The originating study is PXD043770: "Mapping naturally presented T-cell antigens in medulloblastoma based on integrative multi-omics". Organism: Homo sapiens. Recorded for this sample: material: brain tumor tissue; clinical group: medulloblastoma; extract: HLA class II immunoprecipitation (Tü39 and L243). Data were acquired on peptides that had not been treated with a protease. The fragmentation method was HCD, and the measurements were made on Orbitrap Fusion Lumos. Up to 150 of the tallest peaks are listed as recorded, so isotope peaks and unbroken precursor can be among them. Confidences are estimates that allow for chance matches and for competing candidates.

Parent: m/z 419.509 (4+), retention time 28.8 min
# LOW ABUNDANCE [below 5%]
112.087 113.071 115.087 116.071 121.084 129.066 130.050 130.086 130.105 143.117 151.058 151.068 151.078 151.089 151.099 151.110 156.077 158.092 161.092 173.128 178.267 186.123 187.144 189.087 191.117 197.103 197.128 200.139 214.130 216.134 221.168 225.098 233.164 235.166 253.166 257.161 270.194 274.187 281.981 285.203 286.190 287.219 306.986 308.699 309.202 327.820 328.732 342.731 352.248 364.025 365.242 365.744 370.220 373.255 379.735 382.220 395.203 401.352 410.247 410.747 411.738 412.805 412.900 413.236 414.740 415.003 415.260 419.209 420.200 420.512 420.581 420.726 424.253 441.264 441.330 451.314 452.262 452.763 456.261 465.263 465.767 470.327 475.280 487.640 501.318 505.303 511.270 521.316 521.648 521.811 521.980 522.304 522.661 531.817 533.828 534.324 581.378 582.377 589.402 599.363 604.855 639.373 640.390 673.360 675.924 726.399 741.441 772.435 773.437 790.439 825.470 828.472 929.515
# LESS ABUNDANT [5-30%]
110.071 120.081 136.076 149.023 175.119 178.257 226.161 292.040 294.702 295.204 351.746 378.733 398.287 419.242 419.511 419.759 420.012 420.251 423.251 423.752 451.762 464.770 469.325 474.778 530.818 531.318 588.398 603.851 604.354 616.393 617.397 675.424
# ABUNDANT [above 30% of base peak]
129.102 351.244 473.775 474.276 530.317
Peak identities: imm R-17 112.087; imm F 120.081; imm F isotope 121.084; y1-17 158.092; TS-28 internal 161.092; y1 175.119; TS internal 189.087; KA internal 200.139; b4-18^2 226.161; b4^2 235.166; b2-17 253.166; y2-17 257.161; b2 270.194; y2 274.187; RK internal 285.203; b5^2 308.699; b5^2 isotope 309.202; b6^2 365.242; b6^2 isotope 365.744; y3 373.255; b3 398.287; y7-17^2 414.740; p-18^4 415.003; p^4 419.511; p^4 isotope 419.759; p^4 2nd isotope 420.012; y7^2 423.251; y7^2 isotope 423.752; y7^2 2nd isotope 424.253; a4 441.330; b4-18 451.314; y8-18^2 464.770; y8-17^2 465.263; y8-17^2 isotope 465.767; b4 469.325; b4 isotope 470.327; y8^2 473.775; y8^2 isotope 474.276; y8^2 2nd isotope 474.778; y8^2 3rd isotope 475.280; y4 501.318; y13^3 521.316; y13^3 isotope 521.648; y13^3 2nd isotope 521.980; y9^2 530.317; y9^2 isotope 530.818; y9^2 2nd isotope 531.318; y9^2 3rd isotope 531.817; a5 588.398; a5 isotope 589.402; b5-17 599.363; y10^2 603.851; y10^2 isotope 604.354; y10^2 2nd isotope 604.855; b5 616.393; b5 isotope 617.397; y11^2 639.373; y5-17 640.390; y6-17 741.441; y7-17 828.472; y8-17 929.515
Candidate: IRKAFITSTRQVVR (confidence 0.99)
Modified residues: none
Formula: C74H131N25O19
Intensity explained: 56%
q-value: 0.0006
Source protein: Syntaxin-6 (STX6, O43752)
Precursor neutral mass: 1674.007 Da
Stretches of unproven order: S8-R10